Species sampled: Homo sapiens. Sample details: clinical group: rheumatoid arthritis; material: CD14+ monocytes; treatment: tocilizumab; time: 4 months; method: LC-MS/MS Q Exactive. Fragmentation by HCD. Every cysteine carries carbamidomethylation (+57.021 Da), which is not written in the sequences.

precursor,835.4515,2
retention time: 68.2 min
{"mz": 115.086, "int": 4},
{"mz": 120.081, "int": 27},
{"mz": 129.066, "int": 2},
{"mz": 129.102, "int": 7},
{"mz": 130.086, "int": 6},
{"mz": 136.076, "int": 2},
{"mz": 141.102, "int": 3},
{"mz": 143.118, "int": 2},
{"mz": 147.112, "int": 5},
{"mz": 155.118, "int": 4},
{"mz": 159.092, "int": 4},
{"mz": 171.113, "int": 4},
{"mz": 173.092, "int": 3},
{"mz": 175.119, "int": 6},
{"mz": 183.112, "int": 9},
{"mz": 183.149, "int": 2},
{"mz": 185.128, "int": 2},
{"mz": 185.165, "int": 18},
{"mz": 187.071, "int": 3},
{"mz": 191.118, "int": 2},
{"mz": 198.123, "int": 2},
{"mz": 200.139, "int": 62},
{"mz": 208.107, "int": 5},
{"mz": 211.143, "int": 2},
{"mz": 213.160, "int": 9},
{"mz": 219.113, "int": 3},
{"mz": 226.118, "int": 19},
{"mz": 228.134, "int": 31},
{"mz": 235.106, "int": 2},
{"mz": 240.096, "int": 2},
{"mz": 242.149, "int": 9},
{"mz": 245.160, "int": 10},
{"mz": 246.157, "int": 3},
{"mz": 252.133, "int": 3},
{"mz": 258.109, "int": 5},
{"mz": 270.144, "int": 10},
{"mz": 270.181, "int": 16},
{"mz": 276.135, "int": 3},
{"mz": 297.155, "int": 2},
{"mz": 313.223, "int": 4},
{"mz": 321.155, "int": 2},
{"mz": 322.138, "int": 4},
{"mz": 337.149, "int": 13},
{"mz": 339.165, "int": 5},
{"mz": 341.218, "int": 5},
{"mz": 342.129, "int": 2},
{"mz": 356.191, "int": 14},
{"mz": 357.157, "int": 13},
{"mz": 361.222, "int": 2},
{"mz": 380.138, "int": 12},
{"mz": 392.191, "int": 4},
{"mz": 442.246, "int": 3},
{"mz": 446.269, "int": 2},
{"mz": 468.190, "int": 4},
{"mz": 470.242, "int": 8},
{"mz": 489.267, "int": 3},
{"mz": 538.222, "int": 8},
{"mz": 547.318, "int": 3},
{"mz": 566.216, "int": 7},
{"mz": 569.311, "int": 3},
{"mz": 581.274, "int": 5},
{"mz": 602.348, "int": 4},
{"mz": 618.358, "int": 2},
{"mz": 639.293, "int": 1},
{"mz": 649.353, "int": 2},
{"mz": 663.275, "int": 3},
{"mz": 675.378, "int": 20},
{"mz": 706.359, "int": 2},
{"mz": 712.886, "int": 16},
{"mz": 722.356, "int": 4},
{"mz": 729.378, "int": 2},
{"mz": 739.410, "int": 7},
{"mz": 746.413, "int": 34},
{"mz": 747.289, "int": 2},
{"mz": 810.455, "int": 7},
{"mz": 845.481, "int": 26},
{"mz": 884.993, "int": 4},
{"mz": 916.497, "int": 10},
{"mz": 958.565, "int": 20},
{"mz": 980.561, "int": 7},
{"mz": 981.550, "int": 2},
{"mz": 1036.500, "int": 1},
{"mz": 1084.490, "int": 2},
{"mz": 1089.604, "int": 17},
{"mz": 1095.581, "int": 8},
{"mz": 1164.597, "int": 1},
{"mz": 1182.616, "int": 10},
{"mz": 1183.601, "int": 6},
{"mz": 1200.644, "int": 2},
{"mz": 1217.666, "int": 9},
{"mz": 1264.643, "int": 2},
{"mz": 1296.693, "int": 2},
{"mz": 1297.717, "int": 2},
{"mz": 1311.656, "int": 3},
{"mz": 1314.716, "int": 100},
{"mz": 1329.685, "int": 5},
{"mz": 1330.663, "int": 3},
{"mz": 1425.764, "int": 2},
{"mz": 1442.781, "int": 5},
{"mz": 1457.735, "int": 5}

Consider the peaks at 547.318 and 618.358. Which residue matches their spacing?
gap=71.040; residue=alanine (A); residue mass=71.037

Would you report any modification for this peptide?
No modifications to list.

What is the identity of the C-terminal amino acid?
Arginine, R.

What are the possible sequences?
NIQPQMLVAGATSIAR
Confidence in the match: 0.99
Also possible: nothing close

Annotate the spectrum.
y1 (175.119); y2 (246.157); y4 (446.269); y5 (547.318); y6 (618.358); y7 (675.378); y8 (746.413); y9 (845.481); y10 (958.565); y11 (1089.604); y12 (1217.666); y13 (1314.716); y14 (1442.781); b2 (228.134); b3 (356.191); b13 (1311.656); y8-NH3 (729.378); y12-NH3 (1200.644); y13-H2O (1296.693); y13-NH3^2 (649.353); y14-H2O^2 (712.886); b3-NH3 (339.165); a2 (200.139); int. AG (129.066); int. VA-CO (143.118); int. VA (171.113); int. AT (173.092); int. IA (185.128); int. LV-CO (185.165); int. QP-CO (198.123); int. LV (213.160); int. QP (226.118); int. IQ (242.149); int. LVAG (341.218); int. PQM (357.157); int. PQML (470.242); int. PQMLV (569.311)